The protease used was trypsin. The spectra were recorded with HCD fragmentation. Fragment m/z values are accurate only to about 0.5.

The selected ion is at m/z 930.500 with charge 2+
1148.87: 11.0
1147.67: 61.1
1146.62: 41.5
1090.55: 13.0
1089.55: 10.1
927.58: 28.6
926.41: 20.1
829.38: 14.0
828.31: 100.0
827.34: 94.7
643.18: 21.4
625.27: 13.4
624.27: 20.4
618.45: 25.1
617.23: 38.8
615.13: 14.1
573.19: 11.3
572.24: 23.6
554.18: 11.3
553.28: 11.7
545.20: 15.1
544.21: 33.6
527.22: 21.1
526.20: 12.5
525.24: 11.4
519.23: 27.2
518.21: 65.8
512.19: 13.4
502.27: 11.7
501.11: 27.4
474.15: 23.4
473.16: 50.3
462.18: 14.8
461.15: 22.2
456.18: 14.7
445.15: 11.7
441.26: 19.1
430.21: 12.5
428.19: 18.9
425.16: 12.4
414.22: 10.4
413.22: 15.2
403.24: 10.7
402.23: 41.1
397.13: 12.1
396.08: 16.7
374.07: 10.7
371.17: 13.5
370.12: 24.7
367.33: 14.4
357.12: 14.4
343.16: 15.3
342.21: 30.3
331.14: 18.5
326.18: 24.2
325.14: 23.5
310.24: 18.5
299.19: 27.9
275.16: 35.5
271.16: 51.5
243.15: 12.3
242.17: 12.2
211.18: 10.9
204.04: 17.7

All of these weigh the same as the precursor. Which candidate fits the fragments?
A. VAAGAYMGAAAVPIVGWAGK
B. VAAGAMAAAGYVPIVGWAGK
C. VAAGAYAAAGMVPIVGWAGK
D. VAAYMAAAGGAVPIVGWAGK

B = VAAGAMAAAGYVPIVGWAGK. The b and y ions that match come to 10 for A, 16 for B, 10 for C and 8 for D.

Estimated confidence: 0.99
Explained peaks:
* 827.34 = y8
* 518.21 = y5
* 271.16 = a4
* 473.16 = a6
* 1146.62 = y11
* 617.23 = y6
* 275.16 = y3
* 544.21 = a7
* 342.21 = a5
* 299.19 = b4
* 501.11 = b6
* 519.23 = y5 M+1
* 370.12 = b5
* 572.24 = b7
* 461.15 = y4
* 643.18 = b8
* 926.41 = y9
* 204.04 = y2
* 242.17 = b3
* 502.27 = b6 M+1
* 573.19 = b7 M+1
* 1089.55 = y10